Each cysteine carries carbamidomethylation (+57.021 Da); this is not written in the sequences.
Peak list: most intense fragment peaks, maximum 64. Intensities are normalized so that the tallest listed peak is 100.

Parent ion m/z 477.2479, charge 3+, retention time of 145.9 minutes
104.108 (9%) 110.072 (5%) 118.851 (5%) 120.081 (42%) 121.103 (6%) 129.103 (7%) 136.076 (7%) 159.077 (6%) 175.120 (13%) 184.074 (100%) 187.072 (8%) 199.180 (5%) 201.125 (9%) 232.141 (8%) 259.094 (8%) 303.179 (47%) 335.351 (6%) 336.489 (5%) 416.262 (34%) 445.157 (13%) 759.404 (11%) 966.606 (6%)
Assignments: {"y1+ +R": 175.120, "y2+ +G": 232.141, "y3+ +A": 303.179, "y4+ +I": 416.262, "y7+ +DDL": 759.404, "b2+ +DA": 187.072, "b4+ +EE": 445.157, "a2+": 159.077}
Matches:
#1 DAEEIIDDLIAGR (secure, 99%)
Modifications: none | Theoretical neutral mass: 1428.7096 Da | Mass error: +8.5 ppm | Intensity explained: 39% | Cleavages seen: 7 of 12 | Taxon: Nematostella vectensis | Neutral mass: 1428.722 Da

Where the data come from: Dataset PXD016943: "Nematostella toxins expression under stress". The biological material was derived from Nematostella vectensis. Sample details: material: whole polyps (3 females pooled); strain: North Carolina population; treatment: control (20 °C, normal conditions). The proteins had been digested by trypsin. Spectra were recorded on Q Exactive using HCD fragmentation.